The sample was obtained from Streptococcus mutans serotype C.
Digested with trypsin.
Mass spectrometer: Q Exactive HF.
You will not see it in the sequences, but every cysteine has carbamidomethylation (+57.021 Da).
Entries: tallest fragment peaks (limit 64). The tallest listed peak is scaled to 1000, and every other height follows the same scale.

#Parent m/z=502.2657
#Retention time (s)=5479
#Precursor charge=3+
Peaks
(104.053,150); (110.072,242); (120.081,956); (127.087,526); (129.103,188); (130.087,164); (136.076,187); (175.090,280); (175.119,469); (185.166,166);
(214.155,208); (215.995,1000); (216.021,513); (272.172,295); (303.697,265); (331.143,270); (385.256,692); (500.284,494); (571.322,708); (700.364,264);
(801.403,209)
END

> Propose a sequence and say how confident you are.
AMQIFLTEADLPR
ID confidence: near certain

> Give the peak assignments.
* 175.119 = y(1)
* 272.172 = y(2)
* 385.256 = y(3)
* 500.284 = y(4)
* 571.322 = y(5)
* 700.364 = y(6)
* 331.143 = b(3)
* 175.090 = a(2)
* 104.053 = immonium M
* 120.081 = immonium F